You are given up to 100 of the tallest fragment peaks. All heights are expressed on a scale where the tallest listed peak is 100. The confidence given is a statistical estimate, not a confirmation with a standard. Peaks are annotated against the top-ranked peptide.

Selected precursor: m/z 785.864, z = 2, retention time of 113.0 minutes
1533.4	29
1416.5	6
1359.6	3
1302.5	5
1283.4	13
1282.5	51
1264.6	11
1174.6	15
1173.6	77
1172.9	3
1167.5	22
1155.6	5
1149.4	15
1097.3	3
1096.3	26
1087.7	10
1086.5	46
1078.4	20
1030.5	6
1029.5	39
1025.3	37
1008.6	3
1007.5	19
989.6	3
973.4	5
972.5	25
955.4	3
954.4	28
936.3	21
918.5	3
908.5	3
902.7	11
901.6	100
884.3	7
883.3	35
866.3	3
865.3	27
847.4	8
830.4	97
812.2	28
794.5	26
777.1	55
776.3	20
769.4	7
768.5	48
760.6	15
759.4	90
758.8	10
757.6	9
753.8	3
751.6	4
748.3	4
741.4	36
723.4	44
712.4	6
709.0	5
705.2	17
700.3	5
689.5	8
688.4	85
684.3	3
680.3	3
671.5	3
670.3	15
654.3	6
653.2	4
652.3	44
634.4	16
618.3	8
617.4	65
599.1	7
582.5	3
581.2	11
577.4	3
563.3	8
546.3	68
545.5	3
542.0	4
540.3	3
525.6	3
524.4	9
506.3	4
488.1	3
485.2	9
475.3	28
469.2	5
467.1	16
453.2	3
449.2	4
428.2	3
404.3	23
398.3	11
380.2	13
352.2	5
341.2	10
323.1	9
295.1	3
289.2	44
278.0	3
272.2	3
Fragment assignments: 289.2 [y3 +GGR], 404.3 [y4 +D], 475.3 [y5 +A], 546.3 [y6 +A], 617.4 [y7 +A], 688.4 [y8 +A], 759.4 [y9 +A], 830.4 [y10 +A], 901.6 [y11 +A], 972.5 [y12 +A], 1029.5 [y13 +G], 1086.5 [y14 +G], 1173.6 [y15 +S], 1302.5 [y16 +E], 1359.6 [y17 +G], 680.3 [y17 2+], 709.0 [y18 2+ +G], 757.6 [y19 2+ +P], 398.3 [b5], 485.2 [b6 +S], 670.3 [b9 +GGA], 741.4 [b10 +A], 812.2 [b11 +A], 883.3 [b12 +A], 954.4 [b13 +A], 1025.3 [b14 +A], 1167.5 [b16 +AA], 1282.5 [b17 +D], 272.2 [y3-NH3], 1155.6 [y15-H2O], 380.2 [b5-H2O], 467.1 [b6-H2O], 524.4 [b7-H2O], 581.2 [b8-H2O], 723.4 [b10-H2O], 794.5 [b11-H2O], 865.3 [b12-H2O], 1007.5 [b14-H2O], 1264.6 [b17-H2O], 777.1 [precursor-H2O 2+], 618.3 [y7 M+1], 689.5 [y8 M+1], 760.6 [y9 M+1], 866.3 [b12-H2O M+1], 884.3 [b12 M+1], 902.7 [y11 M+1], 973.4 [y12 M+1], 1008.6 [b14-H2O M+1], 1030.5 [y13 M+1], 1087.7 [y14 M+1], 1174.6 [y15 M+1], 1283.4 [b17 M+1]
Possible identities:
  GPGGESGGAAAAAAAADGGR, 0.99
Formula: C61H99N23O26 | Explained intensity: 77% | Bonds covered: 17 of 19 | Neutral mass: 1569.713 Da | Residues whose order the peaks leave open: G18-R20

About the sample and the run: The sample is from Trichonephila clavipes. Conditions of this sample: material: dragline silk. The sample was digested using trypsin. Acquisition was done on LTQ Orbitrap. Fragment tolerance: 0.5 m/z.